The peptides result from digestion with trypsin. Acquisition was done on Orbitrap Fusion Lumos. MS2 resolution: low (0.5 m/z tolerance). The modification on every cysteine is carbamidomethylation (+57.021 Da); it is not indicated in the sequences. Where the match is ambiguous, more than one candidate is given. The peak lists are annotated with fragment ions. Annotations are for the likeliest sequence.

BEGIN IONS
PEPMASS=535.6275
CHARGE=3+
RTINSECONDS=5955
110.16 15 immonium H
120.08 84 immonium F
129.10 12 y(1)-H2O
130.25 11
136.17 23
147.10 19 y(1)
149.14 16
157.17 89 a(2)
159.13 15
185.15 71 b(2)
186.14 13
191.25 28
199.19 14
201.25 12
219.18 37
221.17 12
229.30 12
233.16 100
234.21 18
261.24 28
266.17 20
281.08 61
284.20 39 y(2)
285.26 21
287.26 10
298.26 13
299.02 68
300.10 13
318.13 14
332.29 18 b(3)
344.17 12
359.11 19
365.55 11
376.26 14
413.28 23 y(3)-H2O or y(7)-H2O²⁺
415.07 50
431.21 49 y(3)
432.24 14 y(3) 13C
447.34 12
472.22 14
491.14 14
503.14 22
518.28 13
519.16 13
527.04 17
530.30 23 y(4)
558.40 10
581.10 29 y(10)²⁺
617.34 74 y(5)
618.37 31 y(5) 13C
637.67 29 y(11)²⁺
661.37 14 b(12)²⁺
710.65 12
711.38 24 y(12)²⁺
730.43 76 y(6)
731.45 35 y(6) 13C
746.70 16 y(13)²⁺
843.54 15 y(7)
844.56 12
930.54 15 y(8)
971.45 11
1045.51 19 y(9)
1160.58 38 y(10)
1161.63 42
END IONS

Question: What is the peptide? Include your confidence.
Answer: IAFIDDSILSVFHK [99%]

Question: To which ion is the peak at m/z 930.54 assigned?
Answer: The peak at m/z 930.54 comes from y(8), that is, the last 8 residues (SILSVFHK), charge 1+.

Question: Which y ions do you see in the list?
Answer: y1, y2, y3, y4, y5, y6, y7, y8, y9, y10, y11, y12 and y13.